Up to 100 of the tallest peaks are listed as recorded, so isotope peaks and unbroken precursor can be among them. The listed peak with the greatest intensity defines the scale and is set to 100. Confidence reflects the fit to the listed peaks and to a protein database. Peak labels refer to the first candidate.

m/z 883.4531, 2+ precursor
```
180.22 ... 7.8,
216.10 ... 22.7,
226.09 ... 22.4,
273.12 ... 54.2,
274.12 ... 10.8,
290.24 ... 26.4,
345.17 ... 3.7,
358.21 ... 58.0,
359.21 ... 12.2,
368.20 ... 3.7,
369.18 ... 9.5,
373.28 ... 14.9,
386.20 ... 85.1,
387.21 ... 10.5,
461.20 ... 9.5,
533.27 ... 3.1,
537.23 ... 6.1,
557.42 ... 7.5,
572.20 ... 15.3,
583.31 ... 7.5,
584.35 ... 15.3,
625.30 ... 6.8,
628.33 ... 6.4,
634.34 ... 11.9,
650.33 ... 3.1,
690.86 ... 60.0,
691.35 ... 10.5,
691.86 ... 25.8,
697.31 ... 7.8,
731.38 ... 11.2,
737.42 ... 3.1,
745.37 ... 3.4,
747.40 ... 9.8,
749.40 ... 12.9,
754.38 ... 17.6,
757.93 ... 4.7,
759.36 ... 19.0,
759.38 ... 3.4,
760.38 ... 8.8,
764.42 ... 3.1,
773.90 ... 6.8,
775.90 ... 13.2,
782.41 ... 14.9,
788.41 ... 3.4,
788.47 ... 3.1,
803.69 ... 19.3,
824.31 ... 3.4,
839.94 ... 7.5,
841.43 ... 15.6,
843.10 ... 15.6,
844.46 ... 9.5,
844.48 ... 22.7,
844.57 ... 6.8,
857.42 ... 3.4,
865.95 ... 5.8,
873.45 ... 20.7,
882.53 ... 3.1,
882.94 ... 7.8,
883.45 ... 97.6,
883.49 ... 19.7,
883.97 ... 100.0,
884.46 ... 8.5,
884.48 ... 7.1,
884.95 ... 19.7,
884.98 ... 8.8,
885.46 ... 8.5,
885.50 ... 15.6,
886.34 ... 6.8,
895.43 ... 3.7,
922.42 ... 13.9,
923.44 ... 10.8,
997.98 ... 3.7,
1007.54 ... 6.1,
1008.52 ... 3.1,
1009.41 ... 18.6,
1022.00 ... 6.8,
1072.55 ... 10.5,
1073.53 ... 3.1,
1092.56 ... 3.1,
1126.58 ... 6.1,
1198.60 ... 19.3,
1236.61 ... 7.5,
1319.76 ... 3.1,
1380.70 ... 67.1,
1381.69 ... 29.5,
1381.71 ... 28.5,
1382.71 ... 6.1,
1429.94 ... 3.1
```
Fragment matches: 373.28 (y3+ +LLK); 844.48 (y8+); 1007.54 (y9+ +Y); 1380.70 (y12+ +PEF); 690.86 (y12++); 747.40 (y13++ +I); 775.90 (y14++ +G); 839.94 (y15++ +Q); 216.10 (b2+ +SQ); 273.12 (b3+ +G); 386.20 (b4+ +I); 759.36 (b7+ +PEF); 922.42 (b8+ +Y); 368.20 (b4-H2O+); 369.18 (b4-NH3+); 358.21 (a4+); 359.21 (a4+ isotope); 691.35 (y12++ isotope); 1381.71 (y12+ isotope); 1382.71 (y12+ 2nd isotope)
Candidates:
* SQGIPEFYGDDIALLK | 90%
Molecular formula: C81H124N18O26
Explained intensity: 38%
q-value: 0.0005
Species: Bos taurus
Precursor neutral mass: 1764.892 Da
Residues the ladder does not order: P5-F7, G9-A13, L14-K16

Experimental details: The origin of the sample is Bos taurus. Recorded for this sample: material: feces; setting: rewilded free-ranging herd, forest and coastal foraging; extract: microbial cell protein, in-gel tryptic digest. Proteins were proteolysed with trypsin. Which instrument? timsTOF Pro.